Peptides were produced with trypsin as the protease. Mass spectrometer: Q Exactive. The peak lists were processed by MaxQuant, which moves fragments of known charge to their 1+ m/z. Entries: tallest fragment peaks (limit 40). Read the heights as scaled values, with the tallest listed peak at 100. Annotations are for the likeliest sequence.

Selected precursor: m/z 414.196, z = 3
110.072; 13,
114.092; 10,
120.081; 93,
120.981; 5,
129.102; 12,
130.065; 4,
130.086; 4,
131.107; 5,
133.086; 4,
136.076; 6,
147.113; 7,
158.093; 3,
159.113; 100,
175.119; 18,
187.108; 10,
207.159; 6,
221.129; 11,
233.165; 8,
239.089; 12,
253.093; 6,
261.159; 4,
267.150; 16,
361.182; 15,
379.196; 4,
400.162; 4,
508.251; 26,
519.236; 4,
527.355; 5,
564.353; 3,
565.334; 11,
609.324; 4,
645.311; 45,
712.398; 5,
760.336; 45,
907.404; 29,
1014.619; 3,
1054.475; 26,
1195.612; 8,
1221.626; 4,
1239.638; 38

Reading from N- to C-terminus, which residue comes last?
It is arginine (R).

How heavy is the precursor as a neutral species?
1239.566 Da, which is the difference m/z − 1.00728 multiplied by 3.

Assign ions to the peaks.
Imm-H (110.072); Imm-F (120.081); y1-NH3 (158.093); a2 (159.113); y1 (175.119); b2 (187.108); int DH (253.093); y3 (361.182); int FDH (400.162); y4 (508.251); y5 (645.311); y6 (760.336); y7 (907.404); y8 (1054.475)

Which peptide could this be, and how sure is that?
SVFFDHFGER
Match confidence: very high
Also possible: none

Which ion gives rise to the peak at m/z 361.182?
mz=361.182; ion=y3; description=the last 3 residues (GER), charge 1+

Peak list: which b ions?
b2.

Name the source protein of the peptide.
Protein transport protein Sec24C, putative (Tb03.1J15.730, Q57XV4), residues 902 to 911.